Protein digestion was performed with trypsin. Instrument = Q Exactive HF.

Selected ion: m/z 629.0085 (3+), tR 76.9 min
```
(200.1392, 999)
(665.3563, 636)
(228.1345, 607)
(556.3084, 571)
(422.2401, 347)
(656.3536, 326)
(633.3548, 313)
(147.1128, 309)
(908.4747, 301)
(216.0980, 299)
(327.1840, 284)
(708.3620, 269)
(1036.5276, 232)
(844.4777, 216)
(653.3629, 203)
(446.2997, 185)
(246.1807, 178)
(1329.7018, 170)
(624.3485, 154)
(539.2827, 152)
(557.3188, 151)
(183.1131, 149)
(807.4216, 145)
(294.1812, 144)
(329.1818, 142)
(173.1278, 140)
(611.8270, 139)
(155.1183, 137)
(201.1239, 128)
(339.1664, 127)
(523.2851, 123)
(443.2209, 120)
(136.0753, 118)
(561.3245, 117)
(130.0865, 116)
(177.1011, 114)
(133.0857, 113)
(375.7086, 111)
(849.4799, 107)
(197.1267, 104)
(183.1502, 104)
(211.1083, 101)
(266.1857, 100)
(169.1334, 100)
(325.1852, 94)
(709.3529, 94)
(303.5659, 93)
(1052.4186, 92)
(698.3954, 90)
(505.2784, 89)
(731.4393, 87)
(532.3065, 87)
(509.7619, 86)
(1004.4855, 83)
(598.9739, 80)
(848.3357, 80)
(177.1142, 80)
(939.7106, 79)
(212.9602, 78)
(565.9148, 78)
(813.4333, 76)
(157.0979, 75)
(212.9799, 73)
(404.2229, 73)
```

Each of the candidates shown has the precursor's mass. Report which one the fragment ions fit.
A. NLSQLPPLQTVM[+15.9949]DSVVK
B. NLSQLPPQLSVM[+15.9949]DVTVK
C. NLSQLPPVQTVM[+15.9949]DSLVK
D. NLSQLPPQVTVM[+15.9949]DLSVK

Option C. Matched b and y ions by option: 9 for A, 13 for B, 16 for C and 14 for D.

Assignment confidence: 0.99
Labelled peaks: 130.0865: y1-NH3 | 147.1128: y1 | 169.1334: int(PV-CO) | 173.1278: int(LS-CO) | 183.1131: int(LS-H2O) | 197.1267: int(PV) | 200.1392: a2 | 201.1239: int(LS) | 211.1083: b2-NH3 | 216.0980: int(SQ) | 228.1345: b2 | 246.1807: y2 | 294.1812: int(PPV) | 325.1852: int(PVQ) | 329.1818: int(LSQ) | 404.2229: y7 2+ | 422.2401: int(PPVQ) | 443.2209: b4 | 446.2997: y4 | 509.7619: y9-H2O 2+ | 523.2851: int(PPVQT) | 539.2827: b5-NH3 | 556.3084: b5 | 561.3245: y5 | 633.3548: y12-CH4SO 2+ | 653.3629: b6 | 656.3536: y12-H2O 2+ | 665.3563: y12 2+ | 708.3620: y6 | 807.4216: y7 | 844.4777: y8-CH4SO | 849.4799: b8 | 908.4747: y8 | 1036.5276: y9 | 1329.7018: y12